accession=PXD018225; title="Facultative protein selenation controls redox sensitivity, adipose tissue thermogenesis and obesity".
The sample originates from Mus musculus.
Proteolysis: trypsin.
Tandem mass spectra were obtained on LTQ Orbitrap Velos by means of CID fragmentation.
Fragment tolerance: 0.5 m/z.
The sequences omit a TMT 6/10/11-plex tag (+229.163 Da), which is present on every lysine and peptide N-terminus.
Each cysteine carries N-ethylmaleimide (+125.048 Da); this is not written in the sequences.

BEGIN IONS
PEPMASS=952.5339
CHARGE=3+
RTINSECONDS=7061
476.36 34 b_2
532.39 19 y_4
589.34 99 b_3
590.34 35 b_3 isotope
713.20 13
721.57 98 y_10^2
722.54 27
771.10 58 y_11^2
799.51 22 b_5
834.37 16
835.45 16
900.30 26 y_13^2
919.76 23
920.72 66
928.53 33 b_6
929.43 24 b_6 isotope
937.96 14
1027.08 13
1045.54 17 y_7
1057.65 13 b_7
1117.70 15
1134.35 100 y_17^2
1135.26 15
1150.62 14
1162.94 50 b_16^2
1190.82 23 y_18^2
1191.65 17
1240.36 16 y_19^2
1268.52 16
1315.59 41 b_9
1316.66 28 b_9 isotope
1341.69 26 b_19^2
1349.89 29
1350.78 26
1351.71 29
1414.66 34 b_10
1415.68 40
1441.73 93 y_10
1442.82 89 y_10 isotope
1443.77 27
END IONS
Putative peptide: FVIPLEEEEVPCAGVKPLFR [confident, 99%]
Modifications: only the fixed ones | Chemical formula: C128[13C]8H213N27[15N]2O35S | Precursor error: +3.1 ppm | Matched intensity: 70% | Cleavages seen: 11 of 19 | Protein: DNA excision repair protein ERCC-1 (Ercc1, P07903) | Protein's organism: Mus musculus | Precursor neutral mass: 2854.580 Da